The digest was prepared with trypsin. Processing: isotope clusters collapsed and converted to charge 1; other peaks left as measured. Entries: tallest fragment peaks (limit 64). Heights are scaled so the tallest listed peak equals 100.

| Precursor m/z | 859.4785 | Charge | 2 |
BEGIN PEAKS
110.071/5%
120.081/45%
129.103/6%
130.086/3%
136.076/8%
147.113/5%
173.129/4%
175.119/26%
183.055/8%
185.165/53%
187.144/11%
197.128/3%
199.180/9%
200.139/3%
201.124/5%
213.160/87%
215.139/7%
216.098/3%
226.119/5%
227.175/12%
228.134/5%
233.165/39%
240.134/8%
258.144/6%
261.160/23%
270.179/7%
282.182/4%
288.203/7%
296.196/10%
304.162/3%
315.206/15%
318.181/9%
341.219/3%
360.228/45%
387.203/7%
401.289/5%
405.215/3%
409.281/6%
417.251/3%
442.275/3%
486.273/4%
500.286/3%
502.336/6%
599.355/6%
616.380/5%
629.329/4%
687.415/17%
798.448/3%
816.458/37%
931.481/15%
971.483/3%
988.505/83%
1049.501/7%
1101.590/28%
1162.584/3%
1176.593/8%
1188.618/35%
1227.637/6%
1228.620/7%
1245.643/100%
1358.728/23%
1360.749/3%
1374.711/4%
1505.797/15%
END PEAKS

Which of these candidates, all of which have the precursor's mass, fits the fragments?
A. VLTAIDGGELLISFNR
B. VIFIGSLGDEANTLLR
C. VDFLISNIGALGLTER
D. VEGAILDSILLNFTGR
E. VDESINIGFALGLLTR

B. Matched b and y fragment ions: 3 for A, 16 for B, 4 for C, 1 for D and 2 for E.

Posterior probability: 0.99
Identified fragments: 120.081 Imm-F | 173.129 int(SL-CO) | 175.119 y1 | 185.165 a2 | 187.144 int(TL-CO) | 197.128 int(TL-H2O) | 199.180 int(LL-CO) | 201.124 int(SL) | 213.160 b2 | 215.139 int(TL) | 216.098 int(NT) | 227.175 int(LL) | 233.165 int(IF-CO) | 240.134 int(IGS-H2O) | 258.144 int(IGS) | 261.160 int(IF) | 288.203 y2 | 318.181 int(FIG) | 360.228 b3 | 401.289 y3 | 405.215 int(FIGS) | 502.336 y4 | 599.355 b6-H2O | 616.380 y5 | 687.415 y6 | 798.448 y7-H2O | 816.458 y7 | 931.481 y8 | 971.483 y9-NH3 | 988.505 y9 | 1101.590 y10 | 1188.618 y11 | 1227.637 y12-H2O | 1228.620 y12-NH3 | 1245.643 y12 | 1358.728 y13 | 1505.797 y14